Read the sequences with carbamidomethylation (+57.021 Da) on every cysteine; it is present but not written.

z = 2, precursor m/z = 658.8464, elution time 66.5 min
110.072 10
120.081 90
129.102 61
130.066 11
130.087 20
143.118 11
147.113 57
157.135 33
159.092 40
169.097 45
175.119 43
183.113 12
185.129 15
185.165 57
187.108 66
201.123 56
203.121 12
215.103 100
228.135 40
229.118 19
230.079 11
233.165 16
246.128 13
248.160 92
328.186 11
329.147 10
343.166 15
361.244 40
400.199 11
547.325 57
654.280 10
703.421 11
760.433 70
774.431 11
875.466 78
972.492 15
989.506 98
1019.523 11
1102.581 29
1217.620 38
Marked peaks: 147.113 is y1+; 248.160 is y2+; 361.244 is y3+; 547.325 is y4+; 703.421 is y6+; 760.433 is y7+; 875.466 is y8+; 989.506 is y9+; 1102.581 is y10+; 1217.620 is y11+; 215.103 is b2+; 328.186 is b3+; 129.102 is y1-H2O+; 130.087 is y1-NH3+; 654.280 is b7-NH3+; 187.108 is a2+; 201.123 is int(DL-CO); 228.135 is int(LN); 229.118 is int(DL); 230.079 is int(ND); 329.147 is int(DGGV); 400.199 is int(GGVW); 159.092 is immonium W
Peptide: VDLNDGGVWITK
Estimated probability: 99%
Elemental formula: C59H93N15O19
Monoisotopic mass: 1315.6772 Da
Mass error: +0.8 ppm
Share of listed intensity explained: 71%
Bond coverage: 10 of 11
Neutral mass: 1315.678 Da
Order taken from the database: G7-V8

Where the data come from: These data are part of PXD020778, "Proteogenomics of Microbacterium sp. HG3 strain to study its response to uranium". The biological material was derived from Microbacterium sp. Sample details: strain: HG3. For digestion, trypsin was used. Measurements were performed with Q Exactive HF as the instrument.